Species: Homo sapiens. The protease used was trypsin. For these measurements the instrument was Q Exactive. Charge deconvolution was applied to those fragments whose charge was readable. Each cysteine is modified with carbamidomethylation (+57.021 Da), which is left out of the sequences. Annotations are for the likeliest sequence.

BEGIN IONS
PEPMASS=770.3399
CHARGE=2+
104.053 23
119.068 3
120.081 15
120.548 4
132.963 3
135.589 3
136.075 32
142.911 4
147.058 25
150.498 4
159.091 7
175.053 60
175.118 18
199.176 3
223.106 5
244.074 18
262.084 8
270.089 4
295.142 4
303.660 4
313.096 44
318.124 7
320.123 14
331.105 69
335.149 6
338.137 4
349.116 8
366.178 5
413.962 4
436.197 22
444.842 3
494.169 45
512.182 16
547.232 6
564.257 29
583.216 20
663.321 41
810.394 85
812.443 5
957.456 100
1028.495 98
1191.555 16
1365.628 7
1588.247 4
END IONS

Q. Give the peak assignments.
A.
| m/z | ion |
|---|---|
| 104.053 | M immonium |
| 120.081 | F immonium |
| 136.075 | Y immonium |
| 147.058 | a(1) |
| 175.053 | b(1) |
| 175.118 | y(1) |
| 244.074 | b(2)-18 |
| 262.084 | b(2) |
| 295.142 | int. FF |
| 318.124 | y(2)-17 |
| 331.105 | b(3)-18 |
| 335.149 | y(2) |
| 349.116 | b(3) |
| 366.178 | int. AFF |
| 436.197 | y(3) |
| 494.169 | b(4)-18 |
| 512.182 | b(4) |
| 547.232 | y(4)-17 |
| 564.257 | y(4) |
| 583.216 | b(5) |
| 663.321 | y(5) |
| 810.394 | y(6) |
| 957.456 | y(7) |
| 1028.495 | y(8) |
| 1191.555 | y(9) |
| 1365.628 | y(11) |

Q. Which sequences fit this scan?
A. (carb)-MSSYAFFVQTCR (high, 90%)